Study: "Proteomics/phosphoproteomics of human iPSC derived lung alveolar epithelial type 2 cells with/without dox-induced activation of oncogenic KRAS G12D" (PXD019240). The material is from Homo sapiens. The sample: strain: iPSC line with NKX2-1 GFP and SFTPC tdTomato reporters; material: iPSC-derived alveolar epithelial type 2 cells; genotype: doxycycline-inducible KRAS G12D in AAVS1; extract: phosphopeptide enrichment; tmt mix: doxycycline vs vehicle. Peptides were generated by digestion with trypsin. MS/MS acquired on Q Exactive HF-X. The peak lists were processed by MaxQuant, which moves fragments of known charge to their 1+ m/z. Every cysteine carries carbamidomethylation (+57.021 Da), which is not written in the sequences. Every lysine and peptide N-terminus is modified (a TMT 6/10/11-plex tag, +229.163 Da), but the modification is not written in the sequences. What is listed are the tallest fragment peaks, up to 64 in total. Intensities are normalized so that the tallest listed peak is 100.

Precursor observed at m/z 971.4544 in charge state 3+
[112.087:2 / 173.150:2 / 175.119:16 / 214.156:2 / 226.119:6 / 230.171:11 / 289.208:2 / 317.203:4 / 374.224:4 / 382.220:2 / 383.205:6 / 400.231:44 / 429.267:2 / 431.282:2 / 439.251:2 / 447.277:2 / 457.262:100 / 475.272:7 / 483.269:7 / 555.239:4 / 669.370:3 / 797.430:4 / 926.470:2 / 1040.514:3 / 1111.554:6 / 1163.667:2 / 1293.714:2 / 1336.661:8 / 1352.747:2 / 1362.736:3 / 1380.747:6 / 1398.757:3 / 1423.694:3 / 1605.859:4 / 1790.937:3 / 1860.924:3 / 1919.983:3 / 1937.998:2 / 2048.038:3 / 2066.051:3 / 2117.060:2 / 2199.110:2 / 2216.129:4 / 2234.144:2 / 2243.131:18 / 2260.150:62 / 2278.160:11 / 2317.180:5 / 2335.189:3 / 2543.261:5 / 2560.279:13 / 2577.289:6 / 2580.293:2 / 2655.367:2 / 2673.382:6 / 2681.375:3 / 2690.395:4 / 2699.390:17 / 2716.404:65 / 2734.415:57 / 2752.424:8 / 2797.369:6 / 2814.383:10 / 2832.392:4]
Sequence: SGT(ph)PPRQGSITSPQANEQSVT(ph)PQR, probability 0.95
Mods: phosphorylation on T3 and phosphorylation on T21 | Calculated mass: 2911.3429 Da | Bond coverage: 5 of 23 | Source protein: Serine/arginine repetitive matrix protein 2 (SRRM2, Q9UQ35) | Residues: 846-869 | Organism: Homo sapiens
Labelled peaks:
[112.087:2 R-NH3 immonium / 173.150:2 ? / 175.119:16 y1 / 214.156:2 ? / 226.119:6 internal PQ / 230.171:11 cleaved tag / 289.208:2 a1 / 317.203:4 b1 / 374.224:4 b2 / 382.220:2 y3-H2O / 383.205:6 y3-NH3 / 400.231:44 y3 / 429.267:2 ? / 431.282:2 ? / 439.251:2 ? / 447.277:2 ? / 457.262:100 b3-H3PO4 / 475.272:7 ? / 483.269:7 y4-H3PO4 / 555.239:4 b3 / 669.370:3 y6-H3PO4 / 797.430:4 y7-H3PO4 / 926.470:2 y8-H3PO4 / 1040.514:3 y9-H3PO4 / 1111.554:6 y10-H3PO4 / 1163.667:2 ? / 1293.714:2 b11-H3PO4 / 1336.661:8 y12-H3PO4 / 1352.747:2 ? / 1362.736:3 ? / 1380.747:6 b12-H3PO4 / 1398.757:3 ? / 1423.694:3 y13-H3PO4 / 1605.859:4 b14-H3PO4 / 1790.937:3 b16-H3PO4 / 1860.924:3 ? / 1919.983:3 b17-H3PO4 / 1937.998:2 ? / 2048.038:3 b18-H3PO4 / 2066.051:3 y19-H3PO4 / 2117.060:2 ? / 2199.110:2 ? / 2216.129:4 ? / 2234.144:2 b20-H3PO4 / 2243.131:18 ? / 2260.150:62 y21-H3PO4 / 2278.160:11 ? / 2317.180:5 ? / 2335.189:3 ? / 2543.261:5 ? / 2560.279:13 ? / 2577.289:6 ? / 2580.293:2 ? / 2655.367:2 ? / 2673.382:6 ? / 2681.375:3 ? / 2690.395:4 ? / 2699.390:17 ? / 2716.404:65 ? / 2734.415:57 ? / 2752.424:8 ? / 2797.369:6 ? / 2814.383:10 ? / 2832.392:4 ?]